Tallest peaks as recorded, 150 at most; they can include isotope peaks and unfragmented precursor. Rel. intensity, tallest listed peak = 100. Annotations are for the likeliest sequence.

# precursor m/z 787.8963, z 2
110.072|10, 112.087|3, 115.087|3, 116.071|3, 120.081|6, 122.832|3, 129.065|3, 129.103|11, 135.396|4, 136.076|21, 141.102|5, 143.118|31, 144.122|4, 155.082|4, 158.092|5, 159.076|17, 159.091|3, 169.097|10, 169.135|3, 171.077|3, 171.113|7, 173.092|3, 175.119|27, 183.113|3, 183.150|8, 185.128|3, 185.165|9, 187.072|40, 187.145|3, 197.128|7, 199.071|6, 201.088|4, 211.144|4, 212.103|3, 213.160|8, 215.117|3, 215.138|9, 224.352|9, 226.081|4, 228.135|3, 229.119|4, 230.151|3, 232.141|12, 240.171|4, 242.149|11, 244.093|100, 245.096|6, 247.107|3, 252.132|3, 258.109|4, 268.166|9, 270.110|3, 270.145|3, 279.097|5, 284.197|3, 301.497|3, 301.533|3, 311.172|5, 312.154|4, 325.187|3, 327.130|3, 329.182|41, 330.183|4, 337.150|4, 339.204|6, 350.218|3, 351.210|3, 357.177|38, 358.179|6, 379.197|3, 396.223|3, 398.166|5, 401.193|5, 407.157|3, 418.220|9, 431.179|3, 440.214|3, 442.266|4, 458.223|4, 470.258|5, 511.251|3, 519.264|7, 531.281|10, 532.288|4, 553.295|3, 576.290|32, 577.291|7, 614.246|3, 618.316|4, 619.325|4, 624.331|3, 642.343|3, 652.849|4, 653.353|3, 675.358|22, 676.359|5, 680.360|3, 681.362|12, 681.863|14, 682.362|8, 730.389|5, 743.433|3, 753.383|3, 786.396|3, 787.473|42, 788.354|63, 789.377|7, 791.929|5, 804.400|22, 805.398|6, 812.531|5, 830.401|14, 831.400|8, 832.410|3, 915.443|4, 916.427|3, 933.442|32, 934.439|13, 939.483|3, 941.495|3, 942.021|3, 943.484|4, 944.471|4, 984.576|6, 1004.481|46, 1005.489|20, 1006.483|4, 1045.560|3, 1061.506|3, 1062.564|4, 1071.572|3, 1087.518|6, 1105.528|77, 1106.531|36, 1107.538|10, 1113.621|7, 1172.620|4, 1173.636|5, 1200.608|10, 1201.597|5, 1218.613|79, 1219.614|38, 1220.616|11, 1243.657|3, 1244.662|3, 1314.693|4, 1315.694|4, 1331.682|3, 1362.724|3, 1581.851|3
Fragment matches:
175.119	y1 +R
232.141	y2 +G
418.220	y3 +W
519.264	y4 +T
576.290	y5 +G
675.358	y6 +V
804.400	y7 +E
933.442	y8 +E
1004.481	y9 +A
1105.528	y10 +T
1218.613	y11 +L
187.072	b2 +DA
244.093	b3 +G
357.177	b4 +I
470.258	b5 +L
642.343	b7 +TA
158.092	y1-NH3
215.117	y2-NH3
401.193	y3-NH3
458.223	y8-H2O++
1087.518	y10-H2O
1200.608	y11-H2O
226.081	b3-H2O
553.295	b6-H2O
624.331	b7-H2O
753.383	b8-H2O
159.076	a2
329.182	a4
442.266	a5
129.065	int AG
143.118	int GI-CO
155.082	int TA-H2O
171.113	int GI
173.092	int TA
187.145	int LT-CO
197.128	int LT-H2O
201.088	int AE
215.138	int LT
229.119	int EV
242.149	int AGI
284.197	int GIL
431.179	int TAEE
112.087	immonium R-NH3
159.091	immonium W
144.122	int GI-CO isotope
245.096	b3 isotope
330.183	a4 isotope
358.179	b4 isotope
577.291	y5 isotope
676.359	y6 isotope
805.398	y7 isotope
934.439	y8 isotope
1005.489	y9 isotope
1006.483	y9 2nd isotope
1106.531	y10 isotope
1107.538	y10 2nd isotope
1219.614	y11 isotope
1220.616	y11 2nd isotope
Leading candidate: DAGILTAEEVGTWGR
Probability: 99%
Alternative assignments: none
Modifications: none; Calculated mass: 1573.7736 Da; Precursor error: +2.8 ppm; Share of listed intensity explained: 63%; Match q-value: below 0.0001; From protein: Decarboxylase (OGH68_12830, A0ABY6I5K1); Protein positions: 151-165; Protein's organism: Streptomyces peucetius; Precursor neutral mass: 1573.778 Da

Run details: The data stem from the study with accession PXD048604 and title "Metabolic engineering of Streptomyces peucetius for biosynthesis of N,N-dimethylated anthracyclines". Biological source: Streptomyces peucetius subsp. caesius. The proteins were cleaved with trypsin. Spectra were acquired by HCD fragmentation; the instrument was Q Exactive HF.